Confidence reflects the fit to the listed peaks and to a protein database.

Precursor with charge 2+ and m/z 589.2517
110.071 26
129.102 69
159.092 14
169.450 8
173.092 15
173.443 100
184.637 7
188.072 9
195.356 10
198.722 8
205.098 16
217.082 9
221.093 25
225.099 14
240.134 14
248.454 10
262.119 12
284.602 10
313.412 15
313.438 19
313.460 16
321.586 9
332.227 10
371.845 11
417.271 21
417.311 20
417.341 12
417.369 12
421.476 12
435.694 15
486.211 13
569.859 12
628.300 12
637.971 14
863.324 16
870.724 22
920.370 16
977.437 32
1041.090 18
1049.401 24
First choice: KETDMSHSGW
P(correct): 99%
Competing matches: none close
Modifications: none
Chemical formula: C49H72N14O18S
Error: +1.6 ppm
Intensity explained: 16%
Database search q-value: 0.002
Species: Homo sapiens
Neutral mass: 1176.489 Da
Annotation: imm. H = 110.071, imm. W = 159.092, y(1) = 205.098, b(2)-H2O = 240.134, y(2) = 262.119, y(4) = 486.211, y(9) = 1049.401

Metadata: Derived from Homo sapiens. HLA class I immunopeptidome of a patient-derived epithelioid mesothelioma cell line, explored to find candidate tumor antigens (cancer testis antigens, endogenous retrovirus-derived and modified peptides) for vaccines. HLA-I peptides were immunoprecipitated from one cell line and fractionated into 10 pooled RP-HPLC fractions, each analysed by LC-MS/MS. Which protease was used? None; the peptides were measured undigested. MS used: Orbitrap Fusion.